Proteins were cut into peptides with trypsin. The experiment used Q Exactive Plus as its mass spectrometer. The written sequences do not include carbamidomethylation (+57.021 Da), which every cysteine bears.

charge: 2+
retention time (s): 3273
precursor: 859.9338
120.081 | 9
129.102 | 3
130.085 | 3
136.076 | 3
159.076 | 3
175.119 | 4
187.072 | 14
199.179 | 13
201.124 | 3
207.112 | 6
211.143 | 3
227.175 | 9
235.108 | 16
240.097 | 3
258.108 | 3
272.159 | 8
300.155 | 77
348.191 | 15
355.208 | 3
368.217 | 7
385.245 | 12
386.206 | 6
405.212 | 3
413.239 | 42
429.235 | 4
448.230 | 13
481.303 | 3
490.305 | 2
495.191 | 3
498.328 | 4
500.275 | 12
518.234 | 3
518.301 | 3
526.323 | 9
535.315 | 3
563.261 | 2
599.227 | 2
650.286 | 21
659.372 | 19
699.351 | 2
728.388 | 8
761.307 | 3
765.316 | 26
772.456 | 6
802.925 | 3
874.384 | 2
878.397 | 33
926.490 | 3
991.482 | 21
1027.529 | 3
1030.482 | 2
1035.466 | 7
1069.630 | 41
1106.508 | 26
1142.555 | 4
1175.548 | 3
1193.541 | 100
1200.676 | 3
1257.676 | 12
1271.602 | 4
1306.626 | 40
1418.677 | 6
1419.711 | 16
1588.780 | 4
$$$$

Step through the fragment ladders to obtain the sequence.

The precursor ion at m/z 859.9338 carries charge 2+, so its neutral mass is 1717.853 Da.

y ladder as read from the C-terminus, with water plus a proton (19.018) as the base:
y1 175.119: +156.101 = R
y3 448.230: +273.111 = perhaps C(+57.02) + L/I, or S + W (order unknown)
y4 563.261: +115.031 = D
y5 650.286: +87.025 = S
y6 765.316: +115.030 = D
y7 878.397: +113.081 = L/I
y8 991.482: +113.085 = L/I
y9 1106.508: +115.026 = D
y10 1193.541: +87.033 = S
y11 1306.626: +113.085 = L/I
y12 1419.711: +113.085 = L/I
Mass difference, last y ion to MH+: 299.15 = perhaps L/I + W (order unknown)

b ions, from the N-terminus, starting at a proton (1.007):
b 187.072: +186.065 = perhaps W, or A + D, or E + G (order unknown)
b 300.155: +113.083 = L/I
b 413.239: +113.084 = L/I
b 526.323: +113.084 = L/I
b 728.388: +202.065 = perhaps A + M, or D + S (order unknown)

These steps get as far as {186.065}LLLSDLLDSD{273.111}R, leaving the gaps open. Any L could be I.

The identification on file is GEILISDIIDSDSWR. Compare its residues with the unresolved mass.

- GE: calculated 186.064, observed 186.065
- SW: calculated 273.111, observed 273.111
Its calculated mass is 1717.852 Da, and the precursor gives 1717.853.

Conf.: 0.99
Marked peaks: 159.08: a2 | 175.12: y1 | 187.07: b2 | 199.18: int. IL-28 | 201.12: int. IS | 227.18: int. IL | 272.16: a3 | 300.16: b3 | 385.25: a4 | 413.24: b4 | 429.24: int. LISD | 448.23: y3 | 498.33: a5 | 526.32: b5 | 563.26: y4 | 650.29: y5 | 728.39: b7 | 765.32: y6 | 878.40: y7 | 991.48: y8 | 1106.51: y9 | 1193.54: y10 | 1306.63: y11 | 1419.71: y12